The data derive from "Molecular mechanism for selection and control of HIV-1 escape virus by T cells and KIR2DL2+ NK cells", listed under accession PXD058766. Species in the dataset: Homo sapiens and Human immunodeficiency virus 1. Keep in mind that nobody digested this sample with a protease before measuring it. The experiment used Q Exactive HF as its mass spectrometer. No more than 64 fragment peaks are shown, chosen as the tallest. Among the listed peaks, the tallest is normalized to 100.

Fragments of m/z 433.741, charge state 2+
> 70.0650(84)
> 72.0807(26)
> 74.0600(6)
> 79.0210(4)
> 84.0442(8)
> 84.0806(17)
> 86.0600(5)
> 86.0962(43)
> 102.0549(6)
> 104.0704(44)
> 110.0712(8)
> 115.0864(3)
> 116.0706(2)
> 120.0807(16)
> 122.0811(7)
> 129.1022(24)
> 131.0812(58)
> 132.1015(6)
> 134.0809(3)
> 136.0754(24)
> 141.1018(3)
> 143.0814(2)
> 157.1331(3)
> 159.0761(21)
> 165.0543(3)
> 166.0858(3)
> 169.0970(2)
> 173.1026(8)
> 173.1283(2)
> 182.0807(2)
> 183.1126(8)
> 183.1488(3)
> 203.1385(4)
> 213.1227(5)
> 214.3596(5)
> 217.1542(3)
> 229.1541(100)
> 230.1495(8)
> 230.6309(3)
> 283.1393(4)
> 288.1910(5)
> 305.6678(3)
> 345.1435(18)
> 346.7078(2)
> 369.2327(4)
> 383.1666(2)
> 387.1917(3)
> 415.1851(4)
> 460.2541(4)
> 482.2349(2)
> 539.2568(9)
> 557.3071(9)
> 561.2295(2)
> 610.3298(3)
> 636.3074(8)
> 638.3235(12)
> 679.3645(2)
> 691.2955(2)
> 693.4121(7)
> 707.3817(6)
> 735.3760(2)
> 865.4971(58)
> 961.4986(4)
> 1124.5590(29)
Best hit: TSGHVGVPL [98%]
Mods: none
Chemical formula: C38H63N11O12
Monoisotopic mass: 865.4658 Da
Share of listed intensity explained: 39%
Backbone bonds with an ion: 5 of 8
Species: Homo sapiens
Interpreted peaks: 70.07 [immonium P], 72.08 [immonium V], 74.06 [a1], 86.10 [immonium L/I], 110.07 [immonium H], 132.10 [y1], 229.15 [y2], 383.17 [b4], 482.23 [b5], 539.26 [b6], 610.33 [a7], 638.32 [b7], 707.38 [a8], 735.38 [b8]